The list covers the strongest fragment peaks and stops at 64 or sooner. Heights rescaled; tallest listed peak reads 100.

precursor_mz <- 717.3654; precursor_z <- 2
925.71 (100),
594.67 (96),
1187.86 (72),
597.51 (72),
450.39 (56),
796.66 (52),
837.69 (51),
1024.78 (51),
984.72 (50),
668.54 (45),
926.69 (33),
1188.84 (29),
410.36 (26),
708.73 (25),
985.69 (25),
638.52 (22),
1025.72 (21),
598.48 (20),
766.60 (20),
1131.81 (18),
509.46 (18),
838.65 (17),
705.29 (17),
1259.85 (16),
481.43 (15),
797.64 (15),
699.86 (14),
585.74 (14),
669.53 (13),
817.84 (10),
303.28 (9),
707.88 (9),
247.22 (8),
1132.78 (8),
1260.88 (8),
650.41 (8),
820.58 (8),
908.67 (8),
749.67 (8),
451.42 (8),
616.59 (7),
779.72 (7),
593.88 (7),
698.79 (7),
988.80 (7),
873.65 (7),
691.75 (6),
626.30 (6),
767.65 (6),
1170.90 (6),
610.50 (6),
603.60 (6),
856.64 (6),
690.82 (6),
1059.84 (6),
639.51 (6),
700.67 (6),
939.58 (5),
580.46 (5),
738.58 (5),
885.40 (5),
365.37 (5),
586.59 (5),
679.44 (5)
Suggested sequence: FVYVEQAFFQR - 99%
PTMs: none
Formula: C70H96N16O17
Monoisotopic mass: 1432.7139 Da
Explained intensity: 87%
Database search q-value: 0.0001
Precursor neutral mass: 1432.716 Da
Order taken from the database: F1-V2
Identified fragments: 303.28 = y2, 450.39 = y3, 597.51 = y4, 668.54 = y5, 796.66 = y6, 925.71 = y7, 1024.78 = y8, 1187.86 = y9, 594.67 = y9++, 247.22 = b2, 410.36 = b3, 509.46 = b4, 638.52 = b5, 766.60 = b6, 837.69 = b7, 984.72 = b8, 1131.81 = b9, 1259.85 = b10, 580.46 = y4-NH3, 779.72 = y6-NH3, 908.67 = y7-NH3, 1170.90 = y9-NH3, 585.74 = y9-H2O++, 749.67 = b6-NH3, 820.58 = b7-NH3, 481.43 = a4, 610.50 = a5, 738.58 = a6, 708.73 = prec-H2O++, 451.42 = y3 13C, 598.48 = y4 13C, 639.51 = b5 13C, 669.53 = y5 13C, 767.65 = b6 13C, 797.64 = y6 13C, 838.65 = b7 13C, 926.69 = y7 13C, 985.69 = b8 13C, 1025.72 = y8 13C, 1132.78 = b9 13C, 1188.84 = y9 13C, 1260.88 = b10 13C

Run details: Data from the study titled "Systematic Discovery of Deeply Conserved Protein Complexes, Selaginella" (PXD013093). Sample organism: Selaginella moellendorffii. The sample: run type: fraction series; material: green tissue; extract: native protein extract, size exclusion chromatography; fraction: SEC fraction 20. Digestion of the proteins employed trypsin. Instrument of acquisition: Orbitrap Fusion Lumos. Fragment masses are of low resolution, good to about 0.5 m/z.